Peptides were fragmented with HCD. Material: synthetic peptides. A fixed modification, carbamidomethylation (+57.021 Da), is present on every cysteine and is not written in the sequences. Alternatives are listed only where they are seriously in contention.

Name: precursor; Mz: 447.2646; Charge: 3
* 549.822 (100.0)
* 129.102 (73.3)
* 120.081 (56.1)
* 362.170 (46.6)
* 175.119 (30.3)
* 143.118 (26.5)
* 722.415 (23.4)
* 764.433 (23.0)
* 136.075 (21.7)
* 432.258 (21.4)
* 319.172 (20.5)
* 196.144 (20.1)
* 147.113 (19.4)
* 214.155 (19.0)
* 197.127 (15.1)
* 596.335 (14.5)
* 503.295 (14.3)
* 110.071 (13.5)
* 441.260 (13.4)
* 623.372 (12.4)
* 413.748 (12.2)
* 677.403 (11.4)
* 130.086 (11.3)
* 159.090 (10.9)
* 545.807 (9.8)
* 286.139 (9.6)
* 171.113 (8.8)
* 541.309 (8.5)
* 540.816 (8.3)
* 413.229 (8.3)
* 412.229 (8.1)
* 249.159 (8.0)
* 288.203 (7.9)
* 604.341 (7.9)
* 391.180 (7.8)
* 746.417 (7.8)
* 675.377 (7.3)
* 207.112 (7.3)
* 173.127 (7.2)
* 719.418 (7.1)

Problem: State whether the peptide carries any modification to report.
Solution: No modification to report.

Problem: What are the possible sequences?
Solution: QIPRVAATALSGR
Estimated probability: 99%

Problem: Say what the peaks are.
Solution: {"y1": 175.119, "a2": 214.155, "y3": 319.172, "y4": 432.258, "prec-H2O+++": 441.260, "y5": 503.295, "y11-H2O++": 540.816, "y11-NH3++": 541.309, "y11++": 549.822, "y6": 604.341, "y7": 675.377, "b7-NH3": 719.418, "y8": 746.417}